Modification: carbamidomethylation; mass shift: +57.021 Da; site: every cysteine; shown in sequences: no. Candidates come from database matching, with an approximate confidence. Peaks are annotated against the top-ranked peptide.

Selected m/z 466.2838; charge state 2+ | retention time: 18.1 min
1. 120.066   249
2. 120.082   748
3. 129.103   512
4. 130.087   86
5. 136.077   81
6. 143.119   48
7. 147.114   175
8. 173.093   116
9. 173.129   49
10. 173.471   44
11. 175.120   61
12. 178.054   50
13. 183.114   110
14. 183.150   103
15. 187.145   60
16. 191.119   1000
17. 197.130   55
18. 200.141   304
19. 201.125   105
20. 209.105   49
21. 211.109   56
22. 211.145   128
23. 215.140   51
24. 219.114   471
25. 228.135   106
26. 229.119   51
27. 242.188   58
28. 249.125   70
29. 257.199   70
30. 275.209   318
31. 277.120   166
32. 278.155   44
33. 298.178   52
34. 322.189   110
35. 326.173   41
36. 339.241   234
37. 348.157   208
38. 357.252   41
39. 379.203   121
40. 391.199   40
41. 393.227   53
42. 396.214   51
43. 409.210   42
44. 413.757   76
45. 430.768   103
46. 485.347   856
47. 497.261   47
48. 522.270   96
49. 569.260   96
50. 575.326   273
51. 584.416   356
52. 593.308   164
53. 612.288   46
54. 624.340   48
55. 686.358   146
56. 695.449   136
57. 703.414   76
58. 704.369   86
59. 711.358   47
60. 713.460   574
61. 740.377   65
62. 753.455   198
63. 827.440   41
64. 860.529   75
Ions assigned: y1 = 147.114; y2 = 275.209; y4 = 485.347; y5 = 584.416; y6 = 713.460; y7 = 860.529; y7(2+) = 430.768; b2 = 219.114; b3 = 348.157; y1-H2O = 129.103; y1-NH3 = 130.087; y2-H2O = 257.199; y6-H2O = 695.449; a2 = 191.119; internal PI-CO = 183.150; internal VP = 197.130; internal EV-CO = 201.125; internal EV-H2O = 211.109; internal PI = 211.145; internal EV = 229.119; internal IK = 242.188; internal FE-CO = 249.125; internal FE = 277.120; internal EVP = 326.173; internal PIK = 339.241; F immonium = 120.082
Putative peptide: AFEVPIKK (confident)
Error: -0.9 ppm
Bond coverage: 6 of 7
Source protein: Putative hydroxylamine oxidoreductase hao (hao, Q1Q5N7)
Protein positions: 423-430
Protein's organism: Kuenenia stuttgartiensis
Neutral mass: 930.553 Da

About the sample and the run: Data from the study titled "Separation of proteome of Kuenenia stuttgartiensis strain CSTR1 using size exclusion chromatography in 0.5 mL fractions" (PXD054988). Sample origin: Candidatus Kuenenia stuttgartensis. The peptides come from proteins digested with trypsin. Peptides were fragmented with HCD and the spectra were recorded on Orbitrap Fusion.